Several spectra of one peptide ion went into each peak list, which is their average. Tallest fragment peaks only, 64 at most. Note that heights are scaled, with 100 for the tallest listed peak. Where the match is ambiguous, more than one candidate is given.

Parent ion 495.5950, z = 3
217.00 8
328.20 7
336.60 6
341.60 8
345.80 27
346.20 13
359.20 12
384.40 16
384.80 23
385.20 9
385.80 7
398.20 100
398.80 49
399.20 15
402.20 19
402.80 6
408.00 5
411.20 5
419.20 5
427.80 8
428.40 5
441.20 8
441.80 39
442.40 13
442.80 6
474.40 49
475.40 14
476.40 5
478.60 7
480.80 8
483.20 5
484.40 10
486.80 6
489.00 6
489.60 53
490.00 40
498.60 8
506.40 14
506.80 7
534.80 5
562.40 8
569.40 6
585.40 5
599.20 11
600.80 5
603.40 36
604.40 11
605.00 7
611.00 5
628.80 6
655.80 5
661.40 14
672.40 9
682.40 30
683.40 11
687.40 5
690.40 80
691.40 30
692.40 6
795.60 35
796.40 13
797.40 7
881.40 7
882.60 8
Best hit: IDRPEAISEDALR
Conf.: 99%
Also possible: none in contention
Calculated mass: 1483.7631 Da
Order not shown by the fragments: I1-A6, L12-R13
Ion assignments: 359.20: y3+, 474.40: y4+, 603.40: y5+, 690.40: y6+, 345.80: y6++, 402.20: y7++, 682.40: b6+, 795.60: b7+, 398.20: b7++, 882.60: b8+, 441.80: b8++, 506.40: b9++, 599.20: b11++, 585.40: y5-H2O+, 672.40: y6-H2O+, 489.60: precursor-H2O+++, 475.40: y4+ isotope, 604.40: y5+ isotope, 683.40: b6+ isotope, 691.40: y6+ isotope, 796.40: b7+ isotope

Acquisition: The sample was taken from Danio rerio. Fragmented using CID. Fragments were measured at unit resolution, so match them within 0.5 m/z.